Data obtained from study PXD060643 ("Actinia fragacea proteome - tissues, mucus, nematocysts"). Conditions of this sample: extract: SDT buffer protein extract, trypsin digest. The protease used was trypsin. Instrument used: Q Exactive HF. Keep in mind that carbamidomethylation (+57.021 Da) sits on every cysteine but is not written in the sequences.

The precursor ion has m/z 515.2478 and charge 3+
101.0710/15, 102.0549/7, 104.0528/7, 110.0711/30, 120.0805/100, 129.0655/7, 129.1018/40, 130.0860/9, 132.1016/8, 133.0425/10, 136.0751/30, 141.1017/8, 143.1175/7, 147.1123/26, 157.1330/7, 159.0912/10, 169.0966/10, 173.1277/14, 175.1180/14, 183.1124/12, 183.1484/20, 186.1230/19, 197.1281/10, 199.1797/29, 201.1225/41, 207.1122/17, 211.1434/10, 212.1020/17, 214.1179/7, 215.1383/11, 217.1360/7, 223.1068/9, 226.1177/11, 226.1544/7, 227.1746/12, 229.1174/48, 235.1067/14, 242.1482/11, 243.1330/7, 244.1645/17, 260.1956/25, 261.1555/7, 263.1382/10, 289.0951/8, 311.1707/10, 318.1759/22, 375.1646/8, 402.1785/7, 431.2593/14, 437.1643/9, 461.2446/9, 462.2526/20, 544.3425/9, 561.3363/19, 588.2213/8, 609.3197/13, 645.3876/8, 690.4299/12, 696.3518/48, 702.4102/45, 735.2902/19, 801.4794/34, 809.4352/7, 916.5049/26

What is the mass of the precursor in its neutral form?
First m/z − 1.00728, then × 3: 1542.722 Da.

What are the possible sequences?
DKDGDGFISFSDLK
ID confidence: 99%

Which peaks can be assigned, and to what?
* 120.08 = imm(F)
* 696.35 = y6
* 129.10 = y1-H2O
* 147.11 = y1
* 260.20 = y2
* 462.25 = y4
* 735.29 = b7
* 609.32 = y5
* 226.12 = b2-H2O
* 130.09 = y1-NH3
* 437.16 = internal-SFSD
* 588.22 = b6
* 809.44 = y7

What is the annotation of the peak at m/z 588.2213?
For m/z 588.2213, the assignment is b6: the first 6 residues (DKDGDG), charge 1+.

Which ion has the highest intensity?
At m/z 120.0805 the ion is imm(F), which denotes the immonium ion of phenylalanine.